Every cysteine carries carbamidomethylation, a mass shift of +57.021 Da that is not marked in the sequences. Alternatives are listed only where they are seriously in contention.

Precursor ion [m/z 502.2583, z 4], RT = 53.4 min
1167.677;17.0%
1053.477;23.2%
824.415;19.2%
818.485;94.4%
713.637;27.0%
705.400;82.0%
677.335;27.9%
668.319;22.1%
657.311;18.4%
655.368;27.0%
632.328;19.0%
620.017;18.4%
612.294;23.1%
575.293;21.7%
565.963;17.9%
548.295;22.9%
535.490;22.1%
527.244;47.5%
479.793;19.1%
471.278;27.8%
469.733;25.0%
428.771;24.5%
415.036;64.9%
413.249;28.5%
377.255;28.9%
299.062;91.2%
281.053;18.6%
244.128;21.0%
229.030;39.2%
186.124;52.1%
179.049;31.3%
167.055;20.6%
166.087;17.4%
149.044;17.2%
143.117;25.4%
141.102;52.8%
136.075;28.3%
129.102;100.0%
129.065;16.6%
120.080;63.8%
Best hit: KVQGLEQAVDNFEGKKTD - 90%
PTMs: none
Elemental formula: C86H140N24O31
Theoretical neutral mass: 2005.0116 Da
Backbone bonds with an ion: 8 of 17
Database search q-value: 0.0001
Protein match: BAG family molecular chaperone regulator 3 (BAG3, O95817)
Position in protein: 431-448
Neutral mass: 2005.004 Da
Residues the ladder does not order: K1-G4, L5-E6, A8-V9, G14-D18
Explained peaks: 120.080 is Imm-F | 413.249 is b(4) | 469.733 is y(8)^2 | 527.244 is y(9)^2 | 548.295 is y(5) | 612.294 is y(11)^2 | 655.368 is b(6) | 677.335 is y(6) | 824.415 is y(7) | 1053.477 is y(9)

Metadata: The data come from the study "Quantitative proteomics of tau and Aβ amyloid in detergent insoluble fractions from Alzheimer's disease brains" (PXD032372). The sample under study is from Homo sapiens. Conditions of this sample: material: frontal cortex; clinical group: Alzheimer's disease. The enzyme used for digestion was Lys-N. Which instrument and fragmentation? Orbitrap Eclipse and HCD.